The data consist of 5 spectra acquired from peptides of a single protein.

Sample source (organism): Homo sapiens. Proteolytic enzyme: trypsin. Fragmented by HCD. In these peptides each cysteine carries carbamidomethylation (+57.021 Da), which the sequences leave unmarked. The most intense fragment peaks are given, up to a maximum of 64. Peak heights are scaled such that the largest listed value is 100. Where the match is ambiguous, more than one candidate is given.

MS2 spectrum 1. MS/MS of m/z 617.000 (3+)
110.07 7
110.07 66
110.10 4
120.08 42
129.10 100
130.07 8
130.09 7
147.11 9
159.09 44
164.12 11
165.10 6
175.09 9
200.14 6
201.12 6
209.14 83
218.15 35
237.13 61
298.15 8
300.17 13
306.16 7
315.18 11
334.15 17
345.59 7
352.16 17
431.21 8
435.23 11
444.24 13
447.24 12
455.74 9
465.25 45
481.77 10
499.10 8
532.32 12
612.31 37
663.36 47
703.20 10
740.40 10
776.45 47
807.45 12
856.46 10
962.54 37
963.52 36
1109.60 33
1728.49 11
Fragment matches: {"b2-H2O(2+)": 110.07, "Imm-H": 110.07, "Imm-F": 120.08, "y1-H2O": 129.10, "y1-NH3": 130.09, "y1": 147.11, "Imm-W": 159.09, "y2-H2O": 200.14, "y2-NH3": 201.12, "a2": 209.14, "y2": 218.15, "b2": 237.13, "int. WL": 300.17, "int. WK": 315.18, "b3-H2O": 334.15, "b3": 352.16, "int. WLM": 431.21, "b7-H2O(2+)": 435.23, "b7(2+)": 444.24, "b4-H2O": 447.24, "b4": 465.25, "y7(2+)": 481.77, "y4": 532.32, "b5": 612.31, "y5": 663.36, "b6": 740.40, "y6": 776.45, "y13(2+)": 856.46, "y7": 962.54, "y8": 1109.60}
First choice: HVDIFKFWLMWKAK
How sure: very likely, 90%
Also possible: none close

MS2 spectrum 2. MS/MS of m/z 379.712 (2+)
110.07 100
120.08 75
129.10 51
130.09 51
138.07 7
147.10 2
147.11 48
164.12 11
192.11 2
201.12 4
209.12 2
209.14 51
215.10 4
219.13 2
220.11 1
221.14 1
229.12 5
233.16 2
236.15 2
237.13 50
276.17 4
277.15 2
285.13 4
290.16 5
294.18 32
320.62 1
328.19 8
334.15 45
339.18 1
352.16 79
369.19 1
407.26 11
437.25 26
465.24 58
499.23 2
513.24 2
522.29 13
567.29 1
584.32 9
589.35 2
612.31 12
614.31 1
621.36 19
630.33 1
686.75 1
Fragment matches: {"Imm-H": 110.07, "Imm-F": 120.08, "y1-H2O": 129.10, "y1-NH3": 130.09, "y1": 147.11, "int. DI-CO": 201.12, "a2": 209.14, "int. VD": 215.10, "b2-H2O": 219.13, "int. DI": 229.12, "b2": 237.13, "y2-H2O": 276.17, "y2-NH3": 277.15, "y2": 294.18, "int. VDI": 328.19, "b3-H2O": 334.15, "b3": 352.16, "y3": 407.26, "a4": 437.25, "b4": 465.24, "y4": 522.29, "a5": 584.32, "b5": 612.31, "y5": 621.36}
First choice: HVDIFK
How sure: near certain, 99%
Also possible: none close

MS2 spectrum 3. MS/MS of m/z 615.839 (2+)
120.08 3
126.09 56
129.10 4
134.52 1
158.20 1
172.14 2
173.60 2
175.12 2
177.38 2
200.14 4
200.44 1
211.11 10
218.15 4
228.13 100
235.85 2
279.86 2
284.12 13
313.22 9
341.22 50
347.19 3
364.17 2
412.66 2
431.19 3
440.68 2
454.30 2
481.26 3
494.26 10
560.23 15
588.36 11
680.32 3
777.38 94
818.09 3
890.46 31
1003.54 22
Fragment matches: {"Imm-F": 120.08, "y1-H2O": 129.10, "a2": 200.14, "b2-NH3": 211.11, "y2": 218.15, "b2": 228.13, "int. PAD": 284.12, "a3": 313.22, "b3": 341.22, "y3": 347.19, "int. PADF": 431.19, "b4": 454.30, "y4": 494.26, "int. PADFE": 560.23, "y6": 680.32, "y7": 777.38, "y8": 890.46, "y9": 1003.54}
First choice: (ac)-GKIIPADFEAK
How sure: near certain, 98%
Also possible: none close

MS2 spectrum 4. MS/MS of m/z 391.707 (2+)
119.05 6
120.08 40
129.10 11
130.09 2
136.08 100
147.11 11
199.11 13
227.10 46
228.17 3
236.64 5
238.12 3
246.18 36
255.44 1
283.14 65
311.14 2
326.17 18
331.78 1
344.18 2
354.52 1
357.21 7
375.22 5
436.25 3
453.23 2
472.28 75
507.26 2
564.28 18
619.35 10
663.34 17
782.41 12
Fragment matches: {"Imm-F": 120.08, "y1-H2O": 129.10, "y1-NH3": 130.09, "Imm-Y": 136.08, "y1": 147.11, "int. PE-CO": 199.11, "int. PE": 227.10, "y2-H2O": 228.17, "y4(2+)": 236.64, "y2": 246.18, "a2": 283.14, "b2": 311.14, "int. PEV": 326.17, "y3-H2O": 357.21, "y3": 375.22, "y4": 472.28, "y5": 619.35, "p": 782.41}
First choice: YFPEVK
How sure: near certain, 99%
Also possible: none close

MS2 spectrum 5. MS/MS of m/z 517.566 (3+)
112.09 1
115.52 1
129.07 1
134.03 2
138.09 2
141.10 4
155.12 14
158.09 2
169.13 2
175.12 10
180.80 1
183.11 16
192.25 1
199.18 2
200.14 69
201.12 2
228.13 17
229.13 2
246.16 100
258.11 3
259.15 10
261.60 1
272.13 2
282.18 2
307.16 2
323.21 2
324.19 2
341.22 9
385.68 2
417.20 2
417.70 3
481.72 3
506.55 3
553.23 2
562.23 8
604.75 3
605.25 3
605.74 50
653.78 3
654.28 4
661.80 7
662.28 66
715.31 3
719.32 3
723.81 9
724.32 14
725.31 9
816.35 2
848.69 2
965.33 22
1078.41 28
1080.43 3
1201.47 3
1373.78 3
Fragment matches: {"Imm-R-NH3": 112.09, "y1-NH3": 158.09, "y1": 175.12, "int. LS-H2O": 183.11, "a2": 200.14, "int. LS": 201.12, "b2": 228.13, "y2-NH3": 229.13, "y2": 246.16, "y4(2+)": 259.15, "int. DR": 272.13, "b3-H2O": 323.21, "b3-NH3": 324.19, "b3": 341.22, "y9(2+)": 562.23, "y10(2+)": 605.74, "y11(2+)": 662.28, "y7-H2O": 816.35}
First choice: NLLSCEN(deam)SDRDAR
How sure: near certain, 99%
Also possible: none close

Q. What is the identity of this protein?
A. Glutamate decarboxylase 1 (GAD1, Q99259).

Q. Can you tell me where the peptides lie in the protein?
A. NLLSCENSDRDAR (75-87), YFPEVK (267-272), GKIIPADFEAK (317-327), HVDIFK (458-463), HVDIFKFWLMWKAK (458-471).

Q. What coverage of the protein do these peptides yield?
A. 44 of 594 residues covered (7%).